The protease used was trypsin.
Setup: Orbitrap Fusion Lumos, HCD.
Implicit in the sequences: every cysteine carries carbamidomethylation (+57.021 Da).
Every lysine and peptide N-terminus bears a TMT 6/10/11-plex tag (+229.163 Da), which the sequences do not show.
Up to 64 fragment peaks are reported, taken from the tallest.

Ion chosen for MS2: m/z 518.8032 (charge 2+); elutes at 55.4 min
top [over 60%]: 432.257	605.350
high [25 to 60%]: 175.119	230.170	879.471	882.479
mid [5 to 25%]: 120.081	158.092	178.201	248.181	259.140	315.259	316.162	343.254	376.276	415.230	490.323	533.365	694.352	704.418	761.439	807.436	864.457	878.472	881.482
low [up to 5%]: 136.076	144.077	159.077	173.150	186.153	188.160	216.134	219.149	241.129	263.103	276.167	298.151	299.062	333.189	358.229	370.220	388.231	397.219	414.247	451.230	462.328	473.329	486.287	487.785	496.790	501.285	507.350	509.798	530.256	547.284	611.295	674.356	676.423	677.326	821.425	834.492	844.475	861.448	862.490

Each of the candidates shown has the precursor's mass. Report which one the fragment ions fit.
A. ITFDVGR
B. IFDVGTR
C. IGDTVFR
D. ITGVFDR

Answer: B (IFDVGTR). How many b and y ions does each candidate match? 4 for A, 12 for B, 4 for C and 4 for D.

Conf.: 99%
Peak annotations: 120.08: imm. F, 158.09: y(1)-NH3, 159.08: GT internal, 175.12: y(1), 230.17: cleaved tag, 259.14: y(2)-NH3, 263.10: FD internal, 276.17: y(2), 315.26: a(1), 316.16: y(3)-NH3, 333.19: y(3), 343.25: b(1), 414.25: y(4)-H2O, 415.23: y(4)-NH3, 432.26: y(4), 462.33: a(2), 490.32: b(2), 509.80: prec-H2O(2+), 530.26: y(5)-NH3, 547.28: y(5), 605.35: b(3), 676.42: a(4), 677.33: y(6)-NH3, 694.35: y(6), 704.42: b(4), 761.44: b(5), 834.49: a(6), 844.48: b(6)-H2O, 862.49: b(6)